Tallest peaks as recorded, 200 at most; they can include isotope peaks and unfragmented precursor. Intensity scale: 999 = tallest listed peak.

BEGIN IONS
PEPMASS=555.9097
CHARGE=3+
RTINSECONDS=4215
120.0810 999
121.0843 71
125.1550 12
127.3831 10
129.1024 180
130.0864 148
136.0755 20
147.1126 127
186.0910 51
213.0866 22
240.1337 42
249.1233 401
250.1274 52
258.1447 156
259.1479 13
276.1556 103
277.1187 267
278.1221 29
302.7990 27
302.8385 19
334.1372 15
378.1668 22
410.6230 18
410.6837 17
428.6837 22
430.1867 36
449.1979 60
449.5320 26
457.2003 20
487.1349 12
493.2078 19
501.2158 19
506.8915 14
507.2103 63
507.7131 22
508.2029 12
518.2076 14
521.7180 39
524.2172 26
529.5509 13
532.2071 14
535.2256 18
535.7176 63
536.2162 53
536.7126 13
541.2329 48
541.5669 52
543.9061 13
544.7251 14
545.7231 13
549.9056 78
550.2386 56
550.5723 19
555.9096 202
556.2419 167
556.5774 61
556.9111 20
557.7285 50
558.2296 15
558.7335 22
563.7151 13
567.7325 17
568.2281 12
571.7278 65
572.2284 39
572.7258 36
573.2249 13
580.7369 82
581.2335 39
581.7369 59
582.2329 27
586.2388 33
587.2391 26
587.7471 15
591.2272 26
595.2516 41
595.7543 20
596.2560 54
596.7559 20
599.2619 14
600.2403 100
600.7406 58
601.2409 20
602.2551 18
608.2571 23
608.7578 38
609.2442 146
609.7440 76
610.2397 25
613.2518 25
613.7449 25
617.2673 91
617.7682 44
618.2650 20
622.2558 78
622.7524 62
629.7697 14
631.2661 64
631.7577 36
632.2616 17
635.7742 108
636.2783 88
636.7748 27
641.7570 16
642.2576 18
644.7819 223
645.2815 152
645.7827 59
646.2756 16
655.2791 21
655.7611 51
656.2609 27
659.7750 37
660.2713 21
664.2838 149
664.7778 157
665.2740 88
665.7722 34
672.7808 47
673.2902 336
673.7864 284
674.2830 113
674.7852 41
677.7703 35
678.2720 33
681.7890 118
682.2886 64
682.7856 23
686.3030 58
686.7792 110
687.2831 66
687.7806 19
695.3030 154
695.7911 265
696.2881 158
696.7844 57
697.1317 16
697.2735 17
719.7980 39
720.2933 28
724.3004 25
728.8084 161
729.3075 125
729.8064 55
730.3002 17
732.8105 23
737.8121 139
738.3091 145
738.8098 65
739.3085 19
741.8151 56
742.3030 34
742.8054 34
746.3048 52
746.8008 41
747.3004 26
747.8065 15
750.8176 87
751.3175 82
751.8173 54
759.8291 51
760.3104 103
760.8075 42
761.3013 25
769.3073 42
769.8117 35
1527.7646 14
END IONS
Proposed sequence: FETPGVMQFSVEEK, carrying a calcium ion in place of two protons (+37.947 Da) at an undetermined site (confidence 0.90)
Organism: Mus musculus
Precursor neutral mass: 1664.707 Da
Peaks accounted for:
mz,ion
120.0810,imm. F
249.1233,a2
277.1187,b2
644.7819,y11^2
555.9096,prec^3
129.1024,y1-H2O
556.2419,prec^3+i
258.1447,y2-H2O
695.3030,y12^2
645.2815,y11^2+i
130.0864,y1-NH3
147.1126,y1
635.7742,y11-H2O^2
276.1556,y2
636.2783,y11-H2O^2+i
750.8176,y13-H2O^2
751.3175,y13-H2O^2+i
549.9056,prec-H2O^3
121.0843,imm. F+i
556.5774,prec^3+2i
645.7827,y11^2+2i
686.3030,y12-H2O^2
550.2386,prec-H2O^3+i
596.2560,y10^2
751.8173,y13-H2O^2+2i
250.1274,a2+i
759.8291,y13^2
278.1221,b2+i
636.7748,y11-H2O^2+2i
378.1668,b3
556.9111,prec^3+3i
596.7559,y10^2+i
550.5723,prec-H2O^3+2i
518.2076,y8^2
259.1479,y2-H2O+i

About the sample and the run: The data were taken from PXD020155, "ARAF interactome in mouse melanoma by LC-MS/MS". The sample comes from Mus musculus. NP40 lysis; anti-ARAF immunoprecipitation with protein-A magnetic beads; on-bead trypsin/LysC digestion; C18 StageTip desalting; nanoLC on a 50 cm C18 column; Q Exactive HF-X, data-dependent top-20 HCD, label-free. Protease used: trypsin. Mass spectrometer: Q Exactive HF-X. Fragmentation method: HCD.